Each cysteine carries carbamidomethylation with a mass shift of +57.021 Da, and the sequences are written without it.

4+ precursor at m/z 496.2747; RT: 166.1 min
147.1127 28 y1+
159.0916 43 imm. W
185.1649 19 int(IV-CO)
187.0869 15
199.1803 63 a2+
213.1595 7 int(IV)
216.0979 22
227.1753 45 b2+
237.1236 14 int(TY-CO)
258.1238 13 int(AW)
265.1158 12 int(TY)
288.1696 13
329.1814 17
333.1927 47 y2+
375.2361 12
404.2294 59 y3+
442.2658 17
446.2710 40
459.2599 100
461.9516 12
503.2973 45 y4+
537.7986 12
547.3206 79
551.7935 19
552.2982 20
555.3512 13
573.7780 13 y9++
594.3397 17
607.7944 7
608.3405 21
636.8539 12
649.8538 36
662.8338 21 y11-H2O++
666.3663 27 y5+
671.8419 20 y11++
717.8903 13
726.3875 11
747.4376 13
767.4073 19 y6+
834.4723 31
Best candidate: LLIVSNPVDILTYVAWK with a potassium ion in place of a proton (+37.956 Da) (unlocalised) (90%)
Taxon: Mus musculus
Measured neutral mass: 1981.070 Da

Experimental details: Taxonomy: Mus musculus. The sample: material: whole brain; genotype: microglia-specific Grb2 knockout (Cx3cr1-Cre Grb2 fl/fl); health: hydrocephalus. Enzymatic digestion was performed using trypsin. Acquisition details: instrument Q Exactive Plus, fragmentation HCD.